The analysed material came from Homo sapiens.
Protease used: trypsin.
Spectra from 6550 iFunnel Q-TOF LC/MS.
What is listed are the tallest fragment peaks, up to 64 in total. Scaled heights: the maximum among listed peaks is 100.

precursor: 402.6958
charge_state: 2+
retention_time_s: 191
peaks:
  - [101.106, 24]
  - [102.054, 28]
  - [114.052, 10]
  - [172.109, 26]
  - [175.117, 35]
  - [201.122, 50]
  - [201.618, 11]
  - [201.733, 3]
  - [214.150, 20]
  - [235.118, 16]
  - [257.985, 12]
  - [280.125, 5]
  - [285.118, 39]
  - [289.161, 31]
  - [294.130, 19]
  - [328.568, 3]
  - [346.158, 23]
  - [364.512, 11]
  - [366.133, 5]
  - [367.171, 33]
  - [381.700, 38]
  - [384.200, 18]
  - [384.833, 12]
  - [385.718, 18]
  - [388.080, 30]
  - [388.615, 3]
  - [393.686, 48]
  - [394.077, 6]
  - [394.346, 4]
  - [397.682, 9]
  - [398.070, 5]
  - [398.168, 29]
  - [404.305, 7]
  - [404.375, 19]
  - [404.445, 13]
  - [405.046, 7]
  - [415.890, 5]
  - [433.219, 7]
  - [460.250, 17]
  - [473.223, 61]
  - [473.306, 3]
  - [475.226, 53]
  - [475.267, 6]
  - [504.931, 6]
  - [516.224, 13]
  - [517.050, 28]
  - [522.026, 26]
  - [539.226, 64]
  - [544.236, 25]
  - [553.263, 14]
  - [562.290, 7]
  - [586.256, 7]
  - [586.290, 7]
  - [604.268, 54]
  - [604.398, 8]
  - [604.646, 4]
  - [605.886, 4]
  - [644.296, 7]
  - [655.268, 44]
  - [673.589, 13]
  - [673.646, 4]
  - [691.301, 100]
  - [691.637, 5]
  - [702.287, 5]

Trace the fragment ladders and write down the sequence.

The precursor's neutral mass is 803.377 Da, given m/z 402.6958 and charge 2+.

y ladder, starting at 19.018 for water plus a proton, read from the C-terminus:
y1 175.117: +156.099 = R
y2 289.161: +114.044 = N
y(n) 475.226: +186.065 = a mass that would fit W, or A + D, or E + G
y(n) 604.268: +129.042 = E
y(n) 691.301: +87.033 = S
What remains between the final y ion and the whole peptide (MH+)? 113.08 = L/I

The b-ion series, read from the N-terminus, with a start of 1.007 (one proton):
b2 201.122: +200.115 = a mass that would fit L/I + S, or T + V
b(n) 516.224: +315.102 = a mass that would fit E + W
Step from the final b ion to the whole peptide (MH+ - H2O): 270.15 = a mass that would fit N + R

These steps get as far as LSE[186.065 Da]NR, leaving the gaps open. L is written for L/I.

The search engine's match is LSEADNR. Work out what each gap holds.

The gap of 186.065 is AD, calculated 186.064.
Whole peptide: calculated 803.377 Da, measured 803.377.

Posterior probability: 98%
Peak identities: imm. E = 102.05 | y1 = 175.12 | b2 = 201.12 | y2 = 289.16 | y5-NH3 2+ = 294.13 | y6 2+ = 346.16 | p-H2O 2+ = 393.69 | y4 = 475.23 | b5 = 516.22 | y5-H2O = 586.26 | y5 = 604.27 | y6 = 691.30